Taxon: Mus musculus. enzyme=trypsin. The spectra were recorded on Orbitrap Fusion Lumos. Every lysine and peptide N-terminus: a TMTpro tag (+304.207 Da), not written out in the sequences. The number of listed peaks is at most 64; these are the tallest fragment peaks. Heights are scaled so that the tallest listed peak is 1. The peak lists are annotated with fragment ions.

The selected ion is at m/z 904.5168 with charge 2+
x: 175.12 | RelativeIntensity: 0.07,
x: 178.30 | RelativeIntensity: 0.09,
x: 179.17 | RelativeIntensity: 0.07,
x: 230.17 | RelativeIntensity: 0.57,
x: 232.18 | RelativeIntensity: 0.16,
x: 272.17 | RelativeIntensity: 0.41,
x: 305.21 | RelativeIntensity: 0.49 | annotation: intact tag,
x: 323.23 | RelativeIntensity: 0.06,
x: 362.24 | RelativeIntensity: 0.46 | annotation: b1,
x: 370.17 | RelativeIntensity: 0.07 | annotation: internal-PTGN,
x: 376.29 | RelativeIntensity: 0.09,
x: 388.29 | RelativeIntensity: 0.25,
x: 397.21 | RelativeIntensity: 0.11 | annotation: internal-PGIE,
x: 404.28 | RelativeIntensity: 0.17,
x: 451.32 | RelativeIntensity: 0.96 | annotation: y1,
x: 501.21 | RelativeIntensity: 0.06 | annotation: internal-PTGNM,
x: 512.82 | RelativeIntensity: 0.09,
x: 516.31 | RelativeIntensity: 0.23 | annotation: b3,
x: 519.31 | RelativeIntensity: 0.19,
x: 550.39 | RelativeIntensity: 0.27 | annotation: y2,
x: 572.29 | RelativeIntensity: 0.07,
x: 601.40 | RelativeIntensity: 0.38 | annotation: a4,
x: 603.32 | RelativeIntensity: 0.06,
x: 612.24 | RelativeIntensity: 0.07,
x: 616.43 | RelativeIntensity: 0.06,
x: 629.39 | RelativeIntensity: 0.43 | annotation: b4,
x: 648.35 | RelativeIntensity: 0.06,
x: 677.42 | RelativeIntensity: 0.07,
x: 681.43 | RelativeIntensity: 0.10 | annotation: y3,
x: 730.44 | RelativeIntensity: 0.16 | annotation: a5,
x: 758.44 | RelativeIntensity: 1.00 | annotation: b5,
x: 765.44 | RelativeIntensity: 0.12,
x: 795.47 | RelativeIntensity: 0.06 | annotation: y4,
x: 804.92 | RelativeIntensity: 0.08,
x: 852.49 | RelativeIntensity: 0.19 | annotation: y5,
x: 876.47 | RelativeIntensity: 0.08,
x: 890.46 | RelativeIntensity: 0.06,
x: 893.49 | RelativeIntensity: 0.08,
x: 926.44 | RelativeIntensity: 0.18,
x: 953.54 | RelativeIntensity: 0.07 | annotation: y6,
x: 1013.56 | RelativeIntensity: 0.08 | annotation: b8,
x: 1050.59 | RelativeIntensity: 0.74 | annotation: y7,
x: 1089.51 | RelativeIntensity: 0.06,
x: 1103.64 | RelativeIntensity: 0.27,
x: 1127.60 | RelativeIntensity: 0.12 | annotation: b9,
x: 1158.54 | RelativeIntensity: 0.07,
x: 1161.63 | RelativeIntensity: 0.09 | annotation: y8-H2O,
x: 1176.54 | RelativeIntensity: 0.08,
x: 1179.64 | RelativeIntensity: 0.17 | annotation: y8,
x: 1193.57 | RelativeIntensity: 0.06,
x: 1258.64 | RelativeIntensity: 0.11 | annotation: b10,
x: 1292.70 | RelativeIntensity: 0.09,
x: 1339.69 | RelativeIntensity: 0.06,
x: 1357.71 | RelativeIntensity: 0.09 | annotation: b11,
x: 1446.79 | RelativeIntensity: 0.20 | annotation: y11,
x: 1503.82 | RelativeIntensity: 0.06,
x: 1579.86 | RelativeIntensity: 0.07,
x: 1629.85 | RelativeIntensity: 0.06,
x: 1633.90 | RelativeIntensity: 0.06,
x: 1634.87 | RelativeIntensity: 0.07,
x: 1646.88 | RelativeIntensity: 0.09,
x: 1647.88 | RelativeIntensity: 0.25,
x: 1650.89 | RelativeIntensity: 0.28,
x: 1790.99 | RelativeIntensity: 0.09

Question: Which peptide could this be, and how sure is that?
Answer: GPGIEPTGNMVK 99%

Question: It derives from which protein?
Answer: Filamin-A (Flna, Q8BTM8), residues 288 to 299.

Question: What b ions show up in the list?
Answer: b1, b3, b4, b5, b8, b9, b10 and b11.